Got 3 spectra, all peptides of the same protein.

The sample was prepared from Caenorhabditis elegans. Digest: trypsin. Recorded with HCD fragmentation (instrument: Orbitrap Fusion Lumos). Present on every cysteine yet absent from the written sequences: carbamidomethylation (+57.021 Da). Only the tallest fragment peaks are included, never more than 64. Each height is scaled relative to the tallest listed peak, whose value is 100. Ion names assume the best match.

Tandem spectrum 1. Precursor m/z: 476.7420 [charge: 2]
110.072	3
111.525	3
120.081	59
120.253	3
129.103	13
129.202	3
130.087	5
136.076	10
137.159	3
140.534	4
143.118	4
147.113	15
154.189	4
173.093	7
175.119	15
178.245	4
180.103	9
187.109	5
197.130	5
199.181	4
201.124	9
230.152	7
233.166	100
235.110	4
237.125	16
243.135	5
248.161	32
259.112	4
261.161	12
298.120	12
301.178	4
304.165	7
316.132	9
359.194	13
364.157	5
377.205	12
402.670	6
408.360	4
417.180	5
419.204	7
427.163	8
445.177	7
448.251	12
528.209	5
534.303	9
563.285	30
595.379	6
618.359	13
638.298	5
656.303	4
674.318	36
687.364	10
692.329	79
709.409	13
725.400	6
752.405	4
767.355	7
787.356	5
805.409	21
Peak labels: 147.113: y1, 248.161: y2, 377.205: y3, 563.285: y4, 692.329: y5, 805.409: y6, 261.161: b2, 129.103: y1-H2O, 130.087: y1-NH3, 230.152: y2-H2O, 359.194: y3-H2O, 674.318: y5-H2O, 233.166: a2, 243.135: internal IE, 298.120: internal EW-H2O, 316.132: internal EW, 417.180: internal WET, 427.163: internal EWE-H2O, 445.177: internal EWE, 120.081: immonium F
Rank 1: FIEWETK
Confidence: 0.99
Alternatives: none

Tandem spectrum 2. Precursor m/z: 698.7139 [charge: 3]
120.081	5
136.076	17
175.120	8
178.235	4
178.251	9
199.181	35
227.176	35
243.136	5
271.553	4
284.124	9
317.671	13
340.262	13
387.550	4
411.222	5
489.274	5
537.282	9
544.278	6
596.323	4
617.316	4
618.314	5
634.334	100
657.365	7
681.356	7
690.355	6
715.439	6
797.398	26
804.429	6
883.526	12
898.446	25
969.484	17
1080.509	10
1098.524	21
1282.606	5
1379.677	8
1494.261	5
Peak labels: 175.120: y1, 537.282: y4, 634.334: y5, 317.671: y5(2+), 797.398: y6, 898.446: y7, 969.484: y8, 1098.524: y9, 690.355: y12(2+), 227.176: b2, 340.262: b3, 715.439: b6, 883.526: b8, 1080.509: y9-H2O, 681.356: y12-H2O(2+), 199.181: a2, 243.136: internal IE, 284.124: internal DPA, 489.274: internal LIFD, 120.081: immonium F, 136.076: immonium Y
Rank 1: LILIFDPAIEATYPSFQR
Confidence: 0.99
Alternatives: none

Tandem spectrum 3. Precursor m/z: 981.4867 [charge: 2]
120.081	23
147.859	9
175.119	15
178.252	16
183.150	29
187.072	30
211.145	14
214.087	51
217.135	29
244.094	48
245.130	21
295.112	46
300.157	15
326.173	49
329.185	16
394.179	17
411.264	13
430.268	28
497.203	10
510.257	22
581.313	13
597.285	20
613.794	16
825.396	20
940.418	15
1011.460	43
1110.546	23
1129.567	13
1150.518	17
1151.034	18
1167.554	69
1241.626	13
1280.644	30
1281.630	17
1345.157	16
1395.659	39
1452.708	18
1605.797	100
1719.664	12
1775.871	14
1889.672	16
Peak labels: 175.119: y1, 597.285: y4, 825.396: y6, 940.418: y7, 1011.460: y8, 1110.546: y9, 1167.554: y10, 1280.644: y11, 1395.659: y12, 1605.797: y14, 187.072: b2, 244.094: b3, 1150.518: y10-NH3, 183.150: internal IP-CO, 211.145: internal IP, 295.112: internal YM, 300.157: internal ADI, 326.173: internal PID
Rank 1: DAGIPIDIGVADIDYMQR
Confidence: 0.99
Alternatives: none

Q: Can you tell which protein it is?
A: P-type domain-containing protein (aagr-2, Q21750).

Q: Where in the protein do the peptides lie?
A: DAGIPIDIGVADIDYMQR (321-338), LILIFDPAIEATYPSFQR (365-382), FIEWETK (390-396).

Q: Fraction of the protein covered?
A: 5% coverage, from 43 of 955 residues.